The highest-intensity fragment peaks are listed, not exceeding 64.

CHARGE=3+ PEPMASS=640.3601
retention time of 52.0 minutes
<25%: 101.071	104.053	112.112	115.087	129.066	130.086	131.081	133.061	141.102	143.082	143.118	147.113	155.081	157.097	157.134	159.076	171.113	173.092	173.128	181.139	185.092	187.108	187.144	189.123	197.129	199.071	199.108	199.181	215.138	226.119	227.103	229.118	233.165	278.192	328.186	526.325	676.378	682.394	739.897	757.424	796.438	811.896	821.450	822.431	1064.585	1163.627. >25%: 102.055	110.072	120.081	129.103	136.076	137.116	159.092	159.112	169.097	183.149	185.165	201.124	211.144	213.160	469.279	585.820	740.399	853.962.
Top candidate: LVDLDSLVSRPGPTPPGAK
Confidence: 90%
Elemental formula: C85H143N23O27
Monoisotopic mass: 1918.0524 Da
Explained intensity: 32%
Protein: Epsin-1 (EPN1, Q9Y6I3)
Position in protein: 481-499
Explained peaks:
  129.103 y1-H2O
  130.086 y1-NH3
  147.113 y1
  185.165 a2
  201.124 y2-NH3
  213.160 b2
  226.119 internal-PGA
  328.186 b3
  469.279 y5
  682.394 y14 2+
  739.897 y15 2+
  740.399 y15 2+ M+1
  796.438 y16 2+
  821.450 y9
  853.962 y17 2+
  1064.585 y11

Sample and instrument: The material is from Homo sapiens. Experimental condition: strain: MCF-7; material: cell lysate; method: SILAC, Q Exactive; silac pair: MCF-7 vs MCF-7 control. MS2 fragmentation method: HCD.